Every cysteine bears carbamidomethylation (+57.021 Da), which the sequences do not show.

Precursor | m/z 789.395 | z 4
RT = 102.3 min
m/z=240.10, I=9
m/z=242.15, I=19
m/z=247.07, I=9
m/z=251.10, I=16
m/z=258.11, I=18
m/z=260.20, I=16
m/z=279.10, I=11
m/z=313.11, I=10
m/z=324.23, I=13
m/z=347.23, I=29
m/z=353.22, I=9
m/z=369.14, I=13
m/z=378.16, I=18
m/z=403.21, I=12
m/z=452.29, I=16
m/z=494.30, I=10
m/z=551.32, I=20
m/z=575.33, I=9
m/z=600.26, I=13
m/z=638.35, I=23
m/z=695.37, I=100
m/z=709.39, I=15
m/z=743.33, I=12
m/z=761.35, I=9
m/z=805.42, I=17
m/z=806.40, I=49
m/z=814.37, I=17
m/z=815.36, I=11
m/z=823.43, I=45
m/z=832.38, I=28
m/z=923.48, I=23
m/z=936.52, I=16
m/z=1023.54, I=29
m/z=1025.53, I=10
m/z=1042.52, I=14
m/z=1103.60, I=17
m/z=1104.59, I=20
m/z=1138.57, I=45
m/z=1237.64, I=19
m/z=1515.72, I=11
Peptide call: VIMDSQSAPLLQGAEVDYVDSLQGSGFSIK
How sure: high, 99%
Modified residues: none
Monoisotopic mass: 3153.5540 Da
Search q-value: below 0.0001
Precursor neutral mass: 3153.551 Da
Order not fixed by the main ion series: V1-S7, P9-L10, L11-V16, D17-Y18, I29-K30
Fragment matches: 240.10 -> int(GAE-H2O), 242.15 -> int(LQ), 247.07 -> int(MD), 251.10 -> int(DY-CO), 258.11 -> int(GAE), 260.20 -> y2, 279.10 -> int(DY), 324.23 -> int(PLL), 347.23 -> y3, 378.16 -> int(VDY), 403.21 -> y8-H2O^2+, 452.29 -> int(PLLQ), 494.30 -> y4, 551.32 -> y5, 638.35 -> y6, 695.37 -> y7, 743.33 -> b7-H2O, 761.35 -> b7, 805.42 -> y8-H2O, 806.40 -> y8-NH3, 814.37 -> b8-H2O, 815.36 -> b8-NH3, 823.43 -> y8, 832.38 -> b8, 936.52 -> y9, 1023.54 -> y10, 1042.52 -> b10, 1138.57 -> y11, 1237.64 -> y12, 1515.72 -> y14

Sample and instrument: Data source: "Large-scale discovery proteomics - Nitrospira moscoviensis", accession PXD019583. Taxonomy: Nitrospira moscoviensis. Recorded for this sample: run type: fraction series; strain: M-1; genome: NZ_CP011801.1; material: cells; medium: NOB mineral salts medium with nitrite; setting: membrane bioreactor, steady state; extract: soluble protein fraction, high pH reversed-phase fractionated; fraction: high pH fraction 6. Proteins were subjected to digestion with trypsin. Acquired on Q Exactive.